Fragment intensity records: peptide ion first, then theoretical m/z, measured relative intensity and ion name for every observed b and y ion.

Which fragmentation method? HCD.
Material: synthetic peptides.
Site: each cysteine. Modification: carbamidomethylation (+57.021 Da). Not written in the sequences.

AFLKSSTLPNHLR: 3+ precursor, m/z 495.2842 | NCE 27
[175.12] 5 = y1
[213.13] 2 = y3^2
[219.11] 16 = b2
[270.16] 1 = y4^2
[288.20] 4 = y2
[318.68] 80 = y5^2
[332.20] 4 = b3
[368.21] 1 = b7^2
[375.22] 5 = y6^2
[424.75] 1 = b8^2
[425.26] 10 = y3
[425.75] 1 = y7^2
[460.29] 1 = b4
[469.26] 2 = y8^2
[473.27] 1 = b9^2
[512.78] 15 = y9^2
[539.30] 15 = y4
[547.32] 1 = b5
[576.83] 24 = y10^2
[598.82] 1 = b11^2
[633.37] 23 = y11^2
[634.36] 5 = b6
[636.36] 100 = y5
[655.37] 1 = b12^2
[706.90] 2 = y12^2
[735.40] 27 = b7
[749.44] 3 = y6
[848.49] 13 = b8
[850.49] 2 = y7
[937.52] 1 = y8
[1024.55] 4 = y9
[1059.58] 1 = b10

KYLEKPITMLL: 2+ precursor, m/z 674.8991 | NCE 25
[132.10] 4 = y1
[245.19] 27 = y2
[292.17] 15 = b2
[376.23] 6 = y3
[405.25] 12 = b3
[436.77] 2 = b7^2
[477.27] 4 = y4
[487.29] 3 = b8^2
[534.29] 23 = b4
[552.81] 36 = b9^2
[609.35] 100 = b10^2
[662.39] 19 = b5
[687.41] 18 = y6
[815.51] 7 = y7
[872.52] 17 = b7
[944.55] 10 = y8
[973.57] 11 = b8
[1057.63] 25 = y9
[1104.61] 19 = b9
[1217.70] 3 = b10
[1220.70] 26 = y10

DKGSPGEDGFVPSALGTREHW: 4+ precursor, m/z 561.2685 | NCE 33
[205.10] 10 = y1
[243.12] 1 = b5^2
[244.13] 3 = b2
[271.63] 1 = b6^2
[301.15] 3 = b3
[336.15] 2 = b7^2
[342.16] 3 = y2
[385.20] 22 = y10^3
[388.18] 10 = b4
[393.19] 1 = y6^2
[393.67] 1 = b8^2
[418.22] 1 = y11^3
[422.18] 3 = b9^2
[449.73] 2 = y7^2
[471.20] 1 = y3
[485.25] 8 = y8^2
[486.25] 1 = y13^3
[495.71] 2 = b10^2
[528.76] 13 = y9^2
[542.26] 6 = b6
[545.25] 1 = b11^2
[577.29] 100 = y10^2
[618.96] 1 = y17^3
[626.83] 11 = y11^2
[671.30] 5 = b7
[700.36] 1 = y12^2
[728.35] 2 = y5
[728.87] 2 = y13^2
[785.37] 13 = y6
[786.38] 7 = y14^2
[843.35] 8 = b9
[898.45] 5 = y7
[969.49] 4 = y8
[990.42] 10 = b10
[1056.52] 5 = y9
[1089.48] 1 = b11
[1153.57] 4 = y10

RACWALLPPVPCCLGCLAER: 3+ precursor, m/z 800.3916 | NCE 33
[175.12] 18 = y1
[304.16] 2 = y2
[375.20] 3 = y3
[379.69] 7 = b6^2
[436.23] 8 = b7^2
[484.76] 2 = b8^2
[488.28] 2 = y4
[569.74] 2 = y9^2
[618.27] 44 = y10^2
[645.29] 11 = b5
[705.33] 22 = y6
[758.38] 37 = b6
[764.86] 44 = y13^2
[818.42] 13 = y7
[871.46] 100 = b7
[978.45] 22 = y8
[1138.48] 10 = y9
[1164.63] 22 = b10
[1235.53] 69 = y10
[1431.65] 7 = y12
[1528.71] 3 = y13

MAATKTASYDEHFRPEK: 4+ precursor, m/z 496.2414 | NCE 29
[147.11] 4 = y1
[187.11] 1 = y3^2
[203.08] 9 = b2
[274.12] 1 = b3
[373.21] 5 = y3
[375.17] 1 = b4
[407.22] 7 = y6^2
[436.54] 1 = y10^3
[471.74] 16 = y7^2
[520.74] 1 = b10^2
[529.26] 2 = y8^2
[529.31] 2 = y4
[536.60] 8 = y13^3
[569.60] 1 = b15^3
[570.28] 17 = y14^3
[593.96] 49 = y15^3
[604.31] 1 = b6
[610.79] 5 = y9^2
[617.64] 100 = y16^3
[654.30] 13 = y10^2
[675.35] 1 = b7
[676.38] 8 = y5
[689.82] 19 = y11^2
[740.35] 35 = y12^2
[762.38] 1 = b8
[804.39] 10 = y13^2
[813.44] 3 = y6
[854.92] 5 = y14^2
[890.44] 1 = y15^2
[942.48] 1 = y7
[1057.51] 1 = y8
[1307.60] 1 = y10

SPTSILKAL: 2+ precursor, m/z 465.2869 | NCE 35
[132.10] 89 = y1
[185.09] 97 = b2
[203.14] 43 = y2
[279.20] 2 = y5^2
[286.14] 26 = b3
[322.72] 2 = y6^2
[331.23] 100 = y3
[373.17] 16 = b4
[373.24] 2 = y7^2
[399.74] 3 = b8^2
[421.77] 55 = y8^2
[444.32] 64 = y4
[486.26] 11 = b5
[557.40] 20 = y5
[599.34] 10 = b6
[644.43] 51 = y6
[745.48] 45 = y7
[798.47] 6 = b8
[842.53] 3 = y8